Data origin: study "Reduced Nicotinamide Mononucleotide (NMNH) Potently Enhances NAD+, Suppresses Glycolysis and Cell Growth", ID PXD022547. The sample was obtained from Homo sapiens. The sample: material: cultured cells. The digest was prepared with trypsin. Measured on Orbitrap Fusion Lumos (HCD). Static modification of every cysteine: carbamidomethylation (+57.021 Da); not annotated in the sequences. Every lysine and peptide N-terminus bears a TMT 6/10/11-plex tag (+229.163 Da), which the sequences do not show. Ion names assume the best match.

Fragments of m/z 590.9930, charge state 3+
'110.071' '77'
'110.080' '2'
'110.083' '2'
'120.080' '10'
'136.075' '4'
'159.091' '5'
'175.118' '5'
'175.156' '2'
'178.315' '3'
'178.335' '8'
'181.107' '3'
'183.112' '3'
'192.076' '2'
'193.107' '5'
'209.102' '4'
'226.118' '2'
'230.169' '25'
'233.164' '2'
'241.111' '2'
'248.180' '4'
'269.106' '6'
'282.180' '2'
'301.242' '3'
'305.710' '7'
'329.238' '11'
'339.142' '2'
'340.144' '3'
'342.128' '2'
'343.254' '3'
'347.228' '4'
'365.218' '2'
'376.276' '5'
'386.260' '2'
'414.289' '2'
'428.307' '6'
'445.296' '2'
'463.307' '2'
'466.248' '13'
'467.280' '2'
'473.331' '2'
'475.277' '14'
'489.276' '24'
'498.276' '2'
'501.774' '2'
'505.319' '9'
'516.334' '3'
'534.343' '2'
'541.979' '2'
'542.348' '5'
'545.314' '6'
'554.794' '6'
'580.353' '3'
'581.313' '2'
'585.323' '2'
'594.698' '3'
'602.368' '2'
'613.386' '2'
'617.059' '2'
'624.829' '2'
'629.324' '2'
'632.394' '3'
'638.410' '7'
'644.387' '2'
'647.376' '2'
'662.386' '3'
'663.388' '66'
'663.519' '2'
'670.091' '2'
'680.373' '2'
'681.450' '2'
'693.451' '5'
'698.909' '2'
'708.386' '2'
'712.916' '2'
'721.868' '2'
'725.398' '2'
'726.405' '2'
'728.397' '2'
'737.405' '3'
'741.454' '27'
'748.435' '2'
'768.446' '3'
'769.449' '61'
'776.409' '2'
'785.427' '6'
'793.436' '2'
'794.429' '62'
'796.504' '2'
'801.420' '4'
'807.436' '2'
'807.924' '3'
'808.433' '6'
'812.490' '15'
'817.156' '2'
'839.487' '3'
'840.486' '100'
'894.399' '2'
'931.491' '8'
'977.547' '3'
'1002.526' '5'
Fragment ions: 505.319 -> y2 +KE, 663.388 -> y4 +AS, 794.429 -> y5 +M, 931.491 -> y6 +H, 466.248 -> y6^2+, 1002.526 -> y7 +A, 721.868 -> y11^2+, 329.238 -> b1 +V, 428.307 -> b2 +V, 638.410 -> b4 +D(-h2o)L, 769.449 -> b5 +M, 840.486 -> b6 +A, 977.547 -> b7 +H, 489.276 -> b7^2+, 554.794 -> b8^2+ +M, 581.313 -> b9-H2O^2+, 624.829 -> b10-H2O^2+, 301.242 -> a1, 741.454 -> a5, 812.490 -> a6, 585.323 -> precursor-NH3^3+, 181.107 -> int AH-CO, 209.102 -> int AH, 241.111 -> int HM-CO, 269.106 -> int HM, 340.144 -> int MAH, 445.296 -> int SK, 516.334 -> int ASK, 647.376 -> int MASK, 110.071 -> imm(H), 230.169 -> tag ion
Assignment: VVD(-h2o)LMAHMASKE (fairly high, 90%)
Elemental formula: C72[13C]8H133N17[15N]2O21S2
Theoretical neutral mass: 1769.9574 Da
Precursor mass error: -0.1 ppm
Matched intensity: 72%
Cleavages seen: 8 of 11
Protein: Glyceraldehyde-3-phosphate dehydrogenase (GAPDH, P04406)
Position in protein: 324-335
Protein's organism: Homo sapiens
Observed mass: 1769.957 Da
Order not fixed by the main ion series: D3-L4, A9-S10, K11-E12